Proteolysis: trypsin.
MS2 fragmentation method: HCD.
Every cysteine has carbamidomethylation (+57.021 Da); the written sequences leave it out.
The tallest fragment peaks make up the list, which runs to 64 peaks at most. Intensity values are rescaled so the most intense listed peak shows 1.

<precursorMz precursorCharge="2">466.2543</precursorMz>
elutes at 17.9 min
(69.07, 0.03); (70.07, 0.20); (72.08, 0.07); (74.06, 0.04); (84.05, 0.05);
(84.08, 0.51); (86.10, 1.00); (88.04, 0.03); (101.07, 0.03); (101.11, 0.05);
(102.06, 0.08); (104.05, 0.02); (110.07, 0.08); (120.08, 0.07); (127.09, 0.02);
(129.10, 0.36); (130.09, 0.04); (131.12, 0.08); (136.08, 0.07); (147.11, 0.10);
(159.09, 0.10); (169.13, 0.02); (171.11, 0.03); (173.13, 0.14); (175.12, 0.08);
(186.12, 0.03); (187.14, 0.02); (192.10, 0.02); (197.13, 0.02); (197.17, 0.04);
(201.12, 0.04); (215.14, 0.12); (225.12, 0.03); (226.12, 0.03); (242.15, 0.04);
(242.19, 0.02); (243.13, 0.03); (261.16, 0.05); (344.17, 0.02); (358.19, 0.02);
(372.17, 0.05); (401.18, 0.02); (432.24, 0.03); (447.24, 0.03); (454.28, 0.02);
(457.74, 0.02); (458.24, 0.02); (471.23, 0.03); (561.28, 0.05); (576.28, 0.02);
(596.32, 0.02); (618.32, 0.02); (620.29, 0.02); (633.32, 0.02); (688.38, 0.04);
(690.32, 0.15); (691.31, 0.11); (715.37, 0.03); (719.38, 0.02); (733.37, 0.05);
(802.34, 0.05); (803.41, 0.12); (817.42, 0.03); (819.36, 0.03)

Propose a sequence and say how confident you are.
{"KLEEAWR": "secure, 98%"}

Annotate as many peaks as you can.
175.12 is y1, 432.24 is y3, 561.28 is y4, 690.32 is y5, 803.41 is y6, 242.19 is b2, 344.17 is y2-NH3, 101.11 is a1, 457.74 is precursor-NH3++, 84.05 is imm E-H2O, 84.08 is imm K-NH3, 86.10 is imm L/I, 102.06 is imm E, 159.09 is imm W, 458.24 is precursor-NH3++ isotope